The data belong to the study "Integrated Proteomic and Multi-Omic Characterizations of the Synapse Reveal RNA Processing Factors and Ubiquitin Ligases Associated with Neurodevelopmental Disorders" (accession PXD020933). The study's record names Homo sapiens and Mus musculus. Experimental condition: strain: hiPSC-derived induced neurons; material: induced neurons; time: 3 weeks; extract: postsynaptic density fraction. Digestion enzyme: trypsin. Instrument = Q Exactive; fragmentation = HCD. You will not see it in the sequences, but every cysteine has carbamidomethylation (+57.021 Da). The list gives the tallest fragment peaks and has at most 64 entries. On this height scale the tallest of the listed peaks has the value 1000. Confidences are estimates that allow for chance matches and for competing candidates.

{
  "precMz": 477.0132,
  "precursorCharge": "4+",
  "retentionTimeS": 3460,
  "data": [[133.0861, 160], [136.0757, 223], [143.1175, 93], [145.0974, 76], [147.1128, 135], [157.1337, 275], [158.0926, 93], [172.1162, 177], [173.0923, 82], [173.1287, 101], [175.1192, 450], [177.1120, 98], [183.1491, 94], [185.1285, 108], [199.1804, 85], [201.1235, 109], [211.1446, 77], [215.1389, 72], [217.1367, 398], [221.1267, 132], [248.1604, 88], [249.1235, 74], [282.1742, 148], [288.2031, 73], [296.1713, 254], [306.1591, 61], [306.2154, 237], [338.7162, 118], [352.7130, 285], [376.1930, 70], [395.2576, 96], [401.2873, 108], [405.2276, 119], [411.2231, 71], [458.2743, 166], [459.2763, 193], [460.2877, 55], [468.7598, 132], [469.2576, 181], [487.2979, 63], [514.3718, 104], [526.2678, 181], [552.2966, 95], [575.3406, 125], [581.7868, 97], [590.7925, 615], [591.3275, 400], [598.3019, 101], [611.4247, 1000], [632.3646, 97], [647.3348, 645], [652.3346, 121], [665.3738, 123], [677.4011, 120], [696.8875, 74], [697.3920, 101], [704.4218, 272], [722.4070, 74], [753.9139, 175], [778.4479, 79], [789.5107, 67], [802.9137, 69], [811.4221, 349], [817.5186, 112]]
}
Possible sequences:
#1 ALVDNEQLRHELAQLR, secure, 99%
Precursor mass error: +0.5 ppm | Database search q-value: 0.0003 | Protein: Huntingtin-interacting protein 1-related protein (HIP1R, O75146) | Protein positions: 405-420 | Taxon: Homo sapiens | Precursor neutral mass: 1904.024 Da | Stretches of unproven order: A1-L2, Q7-L12, A13-Q14
Matched peaks: y1 at 175.1192 | y2 at 288.2031 | y4 at 487.2979 | y10++ at 632.3646 | y11++ at 696.8875 | y12++ at 753.9139 | y13++ at 811.4221 | b2 at 185.1285 | y1-NH3 at 158.0926 | y13-NH3++ at 802.9137 | a2 at 157.1337 | y11++ isotope at 697.3920